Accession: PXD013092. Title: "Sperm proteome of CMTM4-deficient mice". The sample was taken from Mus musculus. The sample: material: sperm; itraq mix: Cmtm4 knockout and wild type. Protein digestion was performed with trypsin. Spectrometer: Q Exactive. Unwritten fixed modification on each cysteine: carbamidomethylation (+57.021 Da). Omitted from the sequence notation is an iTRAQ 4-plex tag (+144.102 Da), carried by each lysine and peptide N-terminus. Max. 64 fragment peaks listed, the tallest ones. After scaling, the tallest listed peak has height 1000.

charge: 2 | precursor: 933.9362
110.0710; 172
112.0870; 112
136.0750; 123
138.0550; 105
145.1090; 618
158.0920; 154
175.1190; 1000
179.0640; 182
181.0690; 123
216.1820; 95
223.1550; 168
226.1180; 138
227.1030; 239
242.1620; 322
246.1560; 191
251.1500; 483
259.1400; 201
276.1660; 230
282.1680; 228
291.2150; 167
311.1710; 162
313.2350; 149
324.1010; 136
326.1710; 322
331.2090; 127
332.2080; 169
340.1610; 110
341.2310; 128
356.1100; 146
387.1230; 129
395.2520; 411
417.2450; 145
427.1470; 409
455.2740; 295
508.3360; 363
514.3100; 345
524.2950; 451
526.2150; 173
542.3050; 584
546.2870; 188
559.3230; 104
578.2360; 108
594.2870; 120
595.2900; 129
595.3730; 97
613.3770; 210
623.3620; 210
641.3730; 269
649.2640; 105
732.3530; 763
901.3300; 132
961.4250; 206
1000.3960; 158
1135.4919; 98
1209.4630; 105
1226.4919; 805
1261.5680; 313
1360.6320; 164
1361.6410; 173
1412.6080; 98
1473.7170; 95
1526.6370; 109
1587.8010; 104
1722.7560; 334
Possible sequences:
1. PVNSVPEVYCCGGER (0.99)
Formula: C75[13C]3H123N22[15N]O26S2
Error: +3.0 ppm
Share of listed intensity explained: 45%
Bonds covered: 9 of 14
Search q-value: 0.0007
Protein's organism: Mus musculus
Neutral mass: 1865.858 Da
Peak assignments: 112.0870 is immonium R-NH3 | 136.0750 is immonium Y | 145.1090 is whole tag | 158.0920 is y1-NH3 | 175.1190 is y1 | 242.1620 is b1 | 313.2350 is a2 | 326.1710 is internal-VPE | 341.2310 is b2 | 455.2740 is b3 | 514.3100 is a4 | 524.2950 is b4-H2O | 542.3050 is b4 | 578.2360 is y5 | 613.3770 is a5 | 623.3620 is b5-H2O | 641.3730 is b5 | 649.2640 is internal-PEVYC | 901.3300 is y7 | 1000.3960 is y8 | 1209.4630 is y10-NH3 | 1226.4919 is y10 | 1526.6370 is y13